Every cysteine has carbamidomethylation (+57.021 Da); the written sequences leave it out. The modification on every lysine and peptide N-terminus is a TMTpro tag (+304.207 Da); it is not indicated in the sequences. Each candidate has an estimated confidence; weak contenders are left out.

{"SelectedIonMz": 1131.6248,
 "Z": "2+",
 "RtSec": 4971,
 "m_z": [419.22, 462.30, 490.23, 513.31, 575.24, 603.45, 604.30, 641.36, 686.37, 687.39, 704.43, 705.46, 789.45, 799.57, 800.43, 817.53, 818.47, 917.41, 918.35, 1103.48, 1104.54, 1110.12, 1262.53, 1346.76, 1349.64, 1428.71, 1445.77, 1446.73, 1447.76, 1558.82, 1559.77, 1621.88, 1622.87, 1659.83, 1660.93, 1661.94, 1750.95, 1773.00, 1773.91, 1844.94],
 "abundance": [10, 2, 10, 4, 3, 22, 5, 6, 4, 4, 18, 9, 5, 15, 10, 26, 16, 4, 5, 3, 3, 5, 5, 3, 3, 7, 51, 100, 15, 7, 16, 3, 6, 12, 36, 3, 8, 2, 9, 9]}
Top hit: NAITLPSGTSVFEQPAGLR
Confidence: very strong
Modified residues: only the fixed ones
Molecular formula: C94[13C]7H165N25[15N]2O31
Monoisotopic mass: 2261.2340 Da
Error: +0.4 ppm
Intensity explained: 50%
Cleavages seen: 9 of 18
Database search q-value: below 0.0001
Neutral mass: 2261.235 Da
Residues the ladder does not order: P6-T9, S10-V11, F12-E13, P15-R19
Assigned peaks:
| m/z | ion |
|---|---|
| 1445.77 | y14 |
| 817.53 | b5 |
| 603.45 | b3 |
| 704.43 | b4 |
| 818.47 | b5 M+1 |
| 799.57 | b5-18 |
| 1659.83 | y16 |
| 490.23 | b2 |
| 419.22 | b1 |
| 705.46 | b4 M+1 |
| 1428.71 | y14-17 |
| 1558.82 | y15 |
| 641.36 | y6 |
| 604.30 | b3 M+1 |
| 789.45 | a5 |
| 686.37 | b4-18 |
| 513.31 | y5 |
| 917.41 | y8 |
| 575.24 | a3 |
| 1621.88 | b13 |
| 1103.48 | y10 |
| 1773.00 | y17 |
| 462.30 | a2 |

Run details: This sample is of Streptomyces formicae origin. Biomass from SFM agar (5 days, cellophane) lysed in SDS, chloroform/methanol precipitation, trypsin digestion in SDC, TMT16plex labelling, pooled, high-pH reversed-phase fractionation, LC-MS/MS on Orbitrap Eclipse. The sample: material: whole-cell biomass; medium: SFM agar; time: 5 days growth. Digest: trypsin. The instrument was Orbitrap Eclipse, and the fragmentation method was CID. Fragment tolerance: 0.5 m/z.